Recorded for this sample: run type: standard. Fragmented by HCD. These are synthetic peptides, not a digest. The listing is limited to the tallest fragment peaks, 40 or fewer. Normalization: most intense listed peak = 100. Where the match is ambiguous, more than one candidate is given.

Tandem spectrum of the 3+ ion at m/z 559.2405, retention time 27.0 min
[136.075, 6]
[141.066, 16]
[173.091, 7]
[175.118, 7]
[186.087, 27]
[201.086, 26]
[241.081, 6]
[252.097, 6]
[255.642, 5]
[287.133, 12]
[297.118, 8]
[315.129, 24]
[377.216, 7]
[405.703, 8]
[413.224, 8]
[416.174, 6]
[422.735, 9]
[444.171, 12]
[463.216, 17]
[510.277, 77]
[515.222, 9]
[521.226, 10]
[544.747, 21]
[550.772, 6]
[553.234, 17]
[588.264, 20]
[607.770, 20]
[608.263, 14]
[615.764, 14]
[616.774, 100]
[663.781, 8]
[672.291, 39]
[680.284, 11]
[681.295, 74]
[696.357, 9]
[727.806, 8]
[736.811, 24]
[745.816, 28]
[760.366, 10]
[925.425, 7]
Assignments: 136.075 immonium Y, 173.091 int. AE-CO, 175.118 y1, 186.087 b3, 201.086 int. AE, 255.642 y4++, 287.133 a4, 297.118 b4-H2O, 315.129 b4, 405.703 y6++, 413.224 y3, 416.174 a5, 444.171 b5, 463.216 y7++, 510.277 y4, 521.226 y13+++, 544.747 y8++, 553.234 precursor-H2O+++, 588.264 y9++, 607.770 y10-H2O++, 608.263 y10-NH3++, 616.774 y10++, 672.291 y11-H2O++, 681.295 y11++, 696.357 y5, 736.811 y12-H2O++, 745.816 y12++, 925.425 y7
Candidate peptides:
#1 GGAEEGSYDNWPHTR [secure]
Mods: none
Calculated mass: 1674.7023 Da
Mass error: -1.5 ppm
Intensity explained: 85%
Precursor neutral mass: 1674.700 Da